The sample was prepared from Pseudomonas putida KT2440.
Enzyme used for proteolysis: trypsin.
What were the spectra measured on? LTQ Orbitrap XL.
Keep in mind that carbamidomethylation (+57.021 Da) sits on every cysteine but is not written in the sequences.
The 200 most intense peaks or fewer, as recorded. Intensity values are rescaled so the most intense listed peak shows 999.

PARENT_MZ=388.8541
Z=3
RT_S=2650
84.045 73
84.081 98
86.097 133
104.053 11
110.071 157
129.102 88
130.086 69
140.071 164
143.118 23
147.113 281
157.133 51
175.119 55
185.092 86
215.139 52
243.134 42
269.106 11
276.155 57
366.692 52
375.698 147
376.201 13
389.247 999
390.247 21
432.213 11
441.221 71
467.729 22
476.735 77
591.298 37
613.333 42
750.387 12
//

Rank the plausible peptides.
* (pyro)-QTAMHSELHK | high, 99%

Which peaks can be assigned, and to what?
147.113 y1; 613.333 y5; 750.387 y6; 375.698 y6²⁺; 441.221 y7²⁺; 476.735 y8²⁺; 129.102 y1-H2O; 130.086 y1-NH3; 366.692 y6-H2O²⁺; 432.213 y7-H2O²⁺; 467.729 y8-H2O²⁺; 84.045 a1; 185.092 a2; 215.139 EL-CO internal; 243.134 EL internal; 269.106 MH internal; 84.081 imm K-NH3; 86.097 imm L/I; 104.053 imm M; 110.071 imm H; 376.201 y6²⁺ iso1